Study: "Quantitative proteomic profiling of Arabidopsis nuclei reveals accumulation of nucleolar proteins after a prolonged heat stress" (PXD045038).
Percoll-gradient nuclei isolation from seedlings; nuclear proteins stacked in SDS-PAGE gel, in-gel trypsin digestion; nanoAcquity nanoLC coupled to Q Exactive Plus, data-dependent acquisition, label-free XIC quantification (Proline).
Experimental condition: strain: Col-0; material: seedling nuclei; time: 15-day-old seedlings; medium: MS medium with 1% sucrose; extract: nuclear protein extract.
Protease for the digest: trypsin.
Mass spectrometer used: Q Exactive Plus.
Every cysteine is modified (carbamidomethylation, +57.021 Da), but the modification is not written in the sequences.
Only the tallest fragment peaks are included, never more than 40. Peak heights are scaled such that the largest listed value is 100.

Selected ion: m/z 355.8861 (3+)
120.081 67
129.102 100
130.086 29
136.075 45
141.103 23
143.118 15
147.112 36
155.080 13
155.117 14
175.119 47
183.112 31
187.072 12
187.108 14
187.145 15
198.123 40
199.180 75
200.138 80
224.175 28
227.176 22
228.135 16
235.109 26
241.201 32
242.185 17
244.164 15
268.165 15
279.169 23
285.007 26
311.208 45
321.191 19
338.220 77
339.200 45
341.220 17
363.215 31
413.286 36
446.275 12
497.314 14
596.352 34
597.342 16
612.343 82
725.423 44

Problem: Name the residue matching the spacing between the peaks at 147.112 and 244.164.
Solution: The residue mass of proline (P) is 97.053, which matches the gap of 97.052.

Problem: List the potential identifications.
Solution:
  NLIIDRPPK	firm, 99%

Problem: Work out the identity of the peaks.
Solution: {"129.102": "y1-H2O", "130.086": "y1-NH3", "147.112": "y1", "200.138": "a2", "228.135": "b2", "244.164": "y2", "341.220": "b3", "363.215": "b6++", "497.314": "y4", "612.343": "y5", "725.423": "b6"}

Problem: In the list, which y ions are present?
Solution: y1, y2, y4 and y5.

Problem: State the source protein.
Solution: Protein WHAT'S THIS FACTOR 1 homolog, chloroplastic (At4g01037, A0MFS5), residues 266 to 274; number of other genes with the same peptide: 1.